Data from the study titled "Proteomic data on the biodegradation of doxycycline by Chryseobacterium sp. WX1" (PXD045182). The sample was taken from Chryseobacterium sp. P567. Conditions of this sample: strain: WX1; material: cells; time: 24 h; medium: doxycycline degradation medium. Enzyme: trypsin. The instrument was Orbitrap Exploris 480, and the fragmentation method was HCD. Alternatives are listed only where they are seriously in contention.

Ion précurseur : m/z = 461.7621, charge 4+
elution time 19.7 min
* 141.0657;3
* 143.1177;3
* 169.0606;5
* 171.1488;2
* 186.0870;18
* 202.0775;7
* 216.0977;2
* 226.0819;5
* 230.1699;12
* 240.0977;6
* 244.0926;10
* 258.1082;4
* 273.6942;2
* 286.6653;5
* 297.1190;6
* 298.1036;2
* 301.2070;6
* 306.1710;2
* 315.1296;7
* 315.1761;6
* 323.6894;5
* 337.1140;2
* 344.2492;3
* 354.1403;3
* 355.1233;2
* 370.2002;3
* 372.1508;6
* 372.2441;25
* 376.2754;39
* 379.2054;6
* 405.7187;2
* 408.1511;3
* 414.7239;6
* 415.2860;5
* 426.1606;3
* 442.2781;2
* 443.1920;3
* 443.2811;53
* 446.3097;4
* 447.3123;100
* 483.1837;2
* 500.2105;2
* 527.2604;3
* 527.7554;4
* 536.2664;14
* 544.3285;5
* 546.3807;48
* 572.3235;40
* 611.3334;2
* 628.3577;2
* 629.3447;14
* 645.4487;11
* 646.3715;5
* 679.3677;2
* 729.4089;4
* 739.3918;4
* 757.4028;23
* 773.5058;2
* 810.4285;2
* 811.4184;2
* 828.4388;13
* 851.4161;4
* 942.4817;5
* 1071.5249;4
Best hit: (+229.16)-AAAEGQANEQVVAK(+229.16)
Confidence: 99%
Chemical formula: C73[13C]8H136N20[15N]2O26
Precursor mass error: -0.7 ppm
Matched intensity: 81%
Bond coverage: 13 of 13
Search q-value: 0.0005
Precursor neutral mass: 1843.019 Da
Order taken from the database: none
Peak annotations:
* 141.0657;3 (?)
* 143.1177;3 (?)
* 169.0606;5 (?)
* 171.1488;2 (?)
* 186.0870;18 (internal-GQ)
* 202.0775;7 (?)
* 216.0977;2 (internal-NE-CO)
* 226.0819;5 (internal-NE-H2O)
* 230.1699;12 (whole tag)
* 240.0977;6 (internal-EQ-H2O)
* 244.0926;10 (internal-NE)
* 258.1082;4 (internal-EQ)
* 273.6942;2 (y3^2+)
* 286.6653;5 (?)
* 297.1190;6 (internal-EGQ-H2O)
* 298.1036;2 (?)
* 301.2070;6 (b1)
* 306.1710;2 (?)
* 315.1296;7 (internal-EGQ)
* 315.1761;6 (?)
* 323.6894;5 (?)
* 337.1140;2 (?)
* 344.2492;3 (a2)
* 354.1403;3 (internal-NEQ-H2O)
* 355.1233;2 (?)
* 370.2002;3 (?)
* 372.1508;6 (internal-NEQ)
* 372.2441;25 (b2)
* 376.2754;39 (y1)
* 379.2054;6 (?)
* 405.7187;2 (?)
* 408.1511;3 (?)
* 414.7239;6 (?)
* 415.2860;5 (a3)
* 426.1606;3 (?)
* 442.2781;2 (?)
* 443.1920;3 (?)
* 443.2811;53 (b3)
* 446.3097;4 (?)
* 447.3123;100 (y2)
* 483.1837;2 (?)
* 500.2105;2 (?)
* 527.2604;3 (?)
* 527.7554;4 (?)
* 536.2664;14 (?)
* 544.3285;5 (a4)
* 546.3807;48 (y3)
* 572.3235;40 (b4)
* 611.3334;2 (b5-H2O)
* 628.3577;2 (?)
* 629.3447;14 (b5)
* 645.4487;11 (y4)
* 646.3715;5 (?)
* 679.3677;2 (?)
* 729.4089;4 (a6)
* 739.3918;4 (b6-H2O)
* 757.4028;23 (b6)
* 773.5058;2 (y5)
* 810.4285;2 (b7-H2O)
* 811.4184;2 (b7-NH3)
* 828.4388;13 (b7)
* 851.4161;4 (?)
* 942.4817;5 (b8)
* 1071.5249;4 (b9)